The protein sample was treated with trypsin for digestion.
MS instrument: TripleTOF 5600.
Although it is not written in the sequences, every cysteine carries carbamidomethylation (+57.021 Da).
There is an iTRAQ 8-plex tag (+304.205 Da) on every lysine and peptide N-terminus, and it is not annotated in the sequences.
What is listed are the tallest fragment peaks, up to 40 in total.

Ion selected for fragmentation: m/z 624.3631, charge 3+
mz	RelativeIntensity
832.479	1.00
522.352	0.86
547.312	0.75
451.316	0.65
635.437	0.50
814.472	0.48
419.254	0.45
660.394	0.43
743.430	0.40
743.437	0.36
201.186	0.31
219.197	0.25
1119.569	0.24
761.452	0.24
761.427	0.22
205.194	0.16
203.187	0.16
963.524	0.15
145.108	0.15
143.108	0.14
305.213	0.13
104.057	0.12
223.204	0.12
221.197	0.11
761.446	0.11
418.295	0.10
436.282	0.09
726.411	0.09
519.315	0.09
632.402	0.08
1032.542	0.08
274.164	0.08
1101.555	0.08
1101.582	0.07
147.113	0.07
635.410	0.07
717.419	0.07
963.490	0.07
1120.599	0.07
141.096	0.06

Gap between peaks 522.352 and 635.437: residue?
A residue mass of 113.084, that of leucine or isoleucine (L/I), matches the observed gap of 113.085.

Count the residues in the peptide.
Peptide length = 12 residues.

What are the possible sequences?
NQLTAMSSVLAK (0.99)

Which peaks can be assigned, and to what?
832.479	b5
522.352	y2
547.312	b2
451.316	y1
635.437	y3
814.472	b5-H2O
419.254	b1
660.394	b3
743.437	b4-H2O
1119.569	b8-H2O
963.524	b6
305.213	cleaved tag
761.446	b4
519.315	a2
632.402	a3
1032.542	b7-H2O

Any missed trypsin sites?
None present.